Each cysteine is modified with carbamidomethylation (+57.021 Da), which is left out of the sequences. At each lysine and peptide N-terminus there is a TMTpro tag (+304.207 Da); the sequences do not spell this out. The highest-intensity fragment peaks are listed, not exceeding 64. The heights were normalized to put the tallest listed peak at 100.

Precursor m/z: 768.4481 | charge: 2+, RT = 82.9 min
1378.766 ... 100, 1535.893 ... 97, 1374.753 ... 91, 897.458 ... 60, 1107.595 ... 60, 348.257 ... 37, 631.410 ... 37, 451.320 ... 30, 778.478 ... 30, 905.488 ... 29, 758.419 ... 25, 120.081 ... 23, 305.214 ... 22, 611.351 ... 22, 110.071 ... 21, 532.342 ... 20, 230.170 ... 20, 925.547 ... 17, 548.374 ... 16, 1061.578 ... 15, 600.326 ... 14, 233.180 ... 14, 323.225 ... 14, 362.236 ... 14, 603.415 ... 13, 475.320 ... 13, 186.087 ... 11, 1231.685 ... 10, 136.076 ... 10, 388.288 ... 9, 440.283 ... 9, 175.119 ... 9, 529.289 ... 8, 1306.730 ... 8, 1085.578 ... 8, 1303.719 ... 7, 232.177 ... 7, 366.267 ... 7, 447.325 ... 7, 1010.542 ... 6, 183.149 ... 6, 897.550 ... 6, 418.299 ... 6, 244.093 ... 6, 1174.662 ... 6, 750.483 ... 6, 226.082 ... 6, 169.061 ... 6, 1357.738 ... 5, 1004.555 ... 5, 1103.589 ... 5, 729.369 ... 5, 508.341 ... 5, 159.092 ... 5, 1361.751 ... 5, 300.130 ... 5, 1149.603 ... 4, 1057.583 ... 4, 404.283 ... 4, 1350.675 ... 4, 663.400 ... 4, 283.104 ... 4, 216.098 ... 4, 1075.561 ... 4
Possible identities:
  GLGVFFCK 99%
Modifications: only the fixed ones
Formula: C60[13C]14H116N12[15N]4O16S
Theoretical neutral mass: 1534.8827 Da
Mass error: -0.7 ppm
Intensity explained: 41%
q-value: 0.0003
Neutral mass: 1534.882 Da
Order taken from the database: none
Assigned peaks: 120.081 imm. F, 305.214 intact tag, 362.236 b1, 447.325 a2, 451.320 y1, 475.320 b2, 532.342 b3, 603.415 a4, 611.351 y2, 631.410 b4, 750.483 a5, 758.419 y3, 778.478 b5, 897.550 a6, 905.488 y4, 925.547 b6, 1004.555 y5, 1057.583 a7, 1061.578 y6, 1085.578 b7, 1174.662 y7, 1535.893 parent

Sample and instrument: The sample is from Rattus norvegicus. Conditions of this sample: material: hippocampus; time: aged (70 weeks old at start); tmt mix: ethanol gavage and water gavage rats; fraction: 2. Digestion protease: trypsin. The peptides were measured on Q Exactive HF.